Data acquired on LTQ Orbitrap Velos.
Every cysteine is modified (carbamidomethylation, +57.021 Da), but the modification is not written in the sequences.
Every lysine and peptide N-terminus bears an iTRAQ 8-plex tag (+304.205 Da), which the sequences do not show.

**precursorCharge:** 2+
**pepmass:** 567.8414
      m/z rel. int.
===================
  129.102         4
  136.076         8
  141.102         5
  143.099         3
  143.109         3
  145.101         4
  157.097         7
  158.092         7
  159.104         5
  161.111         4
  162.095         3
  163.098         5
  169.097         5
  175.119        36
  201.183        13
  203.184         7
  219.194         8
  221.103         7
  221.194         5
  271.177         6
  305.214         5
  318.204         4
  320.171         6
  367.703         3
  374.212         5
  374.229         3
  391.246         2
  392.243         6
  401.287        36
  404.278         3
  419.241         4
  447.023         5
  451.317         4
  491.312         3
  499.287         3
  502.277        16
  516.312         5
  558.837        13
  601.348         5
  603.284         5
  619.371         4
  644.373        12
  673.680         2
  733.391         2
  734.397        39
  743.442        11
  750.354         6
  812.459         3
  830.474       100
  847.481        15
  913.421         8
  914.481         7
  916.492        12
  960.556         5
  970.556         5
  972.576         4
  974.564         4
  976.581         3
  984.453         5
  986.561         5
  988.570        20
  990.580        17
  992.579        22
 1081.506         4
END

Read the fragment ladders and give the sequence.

Precursor neutral mass is 1133.668 Da (m/z 567.8414, charge state 2+).

The y ladder begins at 19.018 (water plus a proton) and is read from the C-terminus:
y1 175.119: +156.101 = R
y3 401.287: +226.168 = perhaps L/I + L/I
y4 516.312: +115.025 = D
y5 644.373: +128.061 = Q
y6 743.442: +99.069 = V
MH+ exceeds the last y ion by 391.23, corresponding to S with the terminal +304.21

b ions, from the N-terminus, starting at a proton (1.007):
b1 392.243: +391.236 = S with the terminal +304.21
b2 491.312: +99.069 = V
b3 619.371: +128.059 = Q
b4 734.397: +115.026 = D
b5 847.481: +113.084 = L/I
b6 960.556: +113.075 = L/I
What remains between the final b ion and the whole peptide (MH+, less water)? 156.11 = R

For the matched peptide, SVQDLLR, the calculated mass is 1133.671 Da. Note that the steps do not separate L from I.

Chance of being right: 99%
Ion assignments: 158.092 -> y1-17; 175.119 -> y1; 271.177 -> y2-17; 305.214 -> whole tag; 392.243 -> b1; 401.287 -> y3; 491.312 -> b2; 499.287 -> y4-17; 516.312 -> y4; 558.837 -> precursor-18^2; 619.371 -> b3; 644.373 -> y5; 734.397 -> b4; 743.442 -> y6; 847.481 -> b5; 960.556 -> b6